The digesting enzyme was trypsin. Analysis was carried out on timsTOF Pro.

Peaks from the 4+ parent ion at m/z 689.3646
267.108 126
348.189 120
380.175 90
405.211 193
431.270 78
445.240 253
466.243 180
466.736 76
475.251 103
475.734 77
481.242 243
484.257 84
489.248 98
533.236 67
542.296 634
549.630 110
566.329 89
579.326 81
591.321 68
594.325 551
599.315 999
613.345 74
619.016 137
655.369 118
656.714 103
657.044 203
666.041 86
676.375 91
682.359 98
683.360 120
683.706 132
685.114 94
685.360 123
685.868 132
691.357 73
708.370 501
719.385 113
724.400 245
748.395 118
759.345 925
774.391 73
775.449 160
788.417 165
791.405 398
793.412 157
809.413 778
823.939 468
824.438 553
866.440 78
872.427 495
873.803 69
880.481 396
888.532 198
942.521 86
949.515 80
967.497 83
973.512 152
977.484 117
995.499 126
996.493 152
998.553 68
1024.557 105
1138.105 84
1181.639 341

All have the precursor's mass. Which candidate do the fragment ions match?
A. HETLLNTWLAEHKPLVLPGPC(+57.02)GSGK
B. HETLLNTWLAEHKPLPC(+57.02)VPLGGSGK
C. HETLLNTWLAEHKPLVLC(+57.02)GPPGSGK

Answer: C, HETLLNTWLAEHKPLVLC(+57.02)GPPGSGK. The b and y ions that match come to 21 for A, 16 for B and 25 for C.

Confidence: almost certain, 99%
Explained peaks: y4 348.189, y5 445.240, y6 542.296, y7 599.315, y8 759.345, y8++ 380.175, y9 872.427, y12 1181.639, y12++ 591.321, y13++ 655.369, y15++ 788.417, y16++ 823.939, y16+++ 549.630, y17++ 880.481, y18++ 973.512, b2 267.108, b4 481.242, b5 594.325, b6 708.370, b7 809.413, b7++ 405.211, b8 995.499, b17++ 998.553, b17+++ 666.041, b18+++ 719.385, b7-H2O 791.405, b8-H2O 977.484, b8-H2O++ 489.248, a5 566.329, a8 967.497, prec-NH3++++ 685.114, int. AEHK 466.243, prec-NH3++++ M+1 685.360, y16++ M+1 824.438, b8 M+1 996.493